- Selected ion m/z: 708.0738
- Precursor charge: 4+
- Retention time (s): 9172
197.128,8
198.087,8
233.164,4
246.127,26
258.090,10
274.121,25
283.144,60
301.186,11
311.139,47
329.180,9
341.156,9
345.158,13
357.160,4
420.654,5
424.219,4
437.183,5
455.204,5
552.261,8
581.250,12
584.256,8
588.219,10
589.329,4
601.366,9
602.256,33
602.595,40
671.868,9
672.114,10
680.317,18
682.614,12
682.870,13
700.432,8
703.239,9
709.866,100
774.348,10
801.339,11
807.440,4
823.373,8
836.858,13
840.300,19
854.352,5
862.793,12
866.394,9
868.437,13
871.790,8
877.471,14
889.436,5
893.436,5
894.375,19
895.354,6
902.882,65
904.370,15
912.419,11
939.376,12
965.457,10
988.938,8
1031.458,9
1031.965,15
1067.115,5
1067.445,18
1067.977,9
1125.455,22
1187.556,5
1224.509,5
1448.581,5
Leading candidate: YFLC[+57.0215]LASGIPC[+57.0215]VSHVWVHDSC[+57.0215]HAN (prob. 0.99)
Molecular formula: C125H181N35O35S3 | Calculated mass: 2828.2621 Da | Bonds covered: 15 of 23 | From protein: TP53-binding protein 1 (TP53BP1, Q12888) | Location: 1815-1838 | Taxon: Homo sapiens | Observed mass: 2828.266 Da
Matched peaks: 902.882 = y15^2; 283.144 = a2; 311.139 = b2; 602.595 = y15^3 13C; 602.256 = y15^3; 1125.455 = y9; 894.375 = y15-NH3^2; 840.300 = y7; 680.317 = internal-PC[+57.0215]VSHV; 1031.965 = y18^2 13C; 345.158 = internal-C[+57.0215]LA; 581.250 = internal-PC[+57.0215]VSH; 939.376 = y8; 912.419 = b8; 774.348 = y13^2; 588.219 = y5; 703.239 = y6; 341.156 = y3; 329.180 = internal-LASG; 1031.458 = y18^2; 584.256 = b4; 420.654 = y7^2; 1224.509 = y10; 854.352 = y14^2; 424.219 = b3; 357.160 = internal-PC[+57.0215]V

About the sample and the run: Sample origin: Homo sapiens. The sample: strain: LoVo. Precursor fragmentation: HCD.